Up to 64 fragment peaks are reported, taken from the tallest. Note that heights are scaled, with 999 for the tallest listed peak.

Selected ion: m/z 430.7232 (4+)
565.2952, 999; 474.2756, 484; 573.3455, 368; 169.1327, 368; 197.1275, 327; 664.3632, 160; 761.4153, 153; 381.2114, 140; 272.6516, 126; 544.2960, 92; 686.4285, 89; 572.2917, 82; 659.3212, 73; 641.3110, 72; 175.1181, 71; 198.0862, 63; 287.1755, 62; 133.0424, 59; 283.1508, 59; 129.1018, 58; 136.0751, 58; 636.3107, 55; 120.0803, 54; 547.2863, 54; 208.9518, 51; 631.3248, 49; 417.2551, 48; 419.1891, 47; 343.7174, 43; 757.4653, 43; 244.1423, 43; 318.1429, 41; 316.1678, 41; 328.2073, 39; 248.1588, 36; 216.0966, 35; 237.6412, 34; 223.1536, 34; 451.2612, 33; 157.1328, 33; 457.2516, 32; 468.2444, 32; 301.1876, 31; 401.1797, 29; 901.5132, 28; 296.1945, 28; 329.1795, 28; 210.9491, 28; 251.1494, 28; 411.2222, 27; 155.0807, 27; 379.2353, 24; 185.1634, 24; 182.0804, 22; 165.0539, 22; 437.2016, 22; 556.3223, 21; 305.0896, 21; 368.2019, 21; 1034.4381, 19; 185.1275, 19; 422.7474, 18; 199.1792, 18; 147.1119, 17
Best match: GGPRGFSC[Carbamidomethyl]GSAIVGGGKR
Match confidence: 99%
Alternative assignments: none found
Molecular formula: C71H118N26O22S | Calculated monoisotopic mass: 1718.8635 Da | Backbone bonds with an ion: 11 of 17 | From protein: Keratin, type II cytoskeletal 4 (KRT4, P19013) | Location: 10-27 | Species: Homo sapiens | Residues whose order the peaks leave open: G1-R4, G5-F6, G15-K17
Peak identities:
y1: 175.12
y4: 417.26
y5: 474.28
y5(2+): 237.64
y6: 573.35
y6(2+): 287.18
y7: 686.43
y7(2+): 343.72
y8: 757.47
y8(2+): 379.24
y9(2+): 422.75
y10: 901.51
y10(2+): 451.26
b4: 368.20
b6: 572.29
b7: 659.32
b11: 1034.44
y5-NH3: 457.25
y6-NH3: 556.32
b7-H2O: 641.31
a6: 544.30
a7: 631.32
internal GSA-H2O: 198.09
internal GSA: 216.10
internal SC[Carbamidomethyl]G: 305.09
internal GSAI: 329.18
immonium F: 120.08
immonium C(cam): 133.04

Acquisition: Derived from Homo sapiens. Recorded for this sample: material: urine; method: MStern blot, Q Exactive, 75 min gradient, DDA. Proteolytic enzyme: trypsin. The spectra were recorded with HCD fragmentation.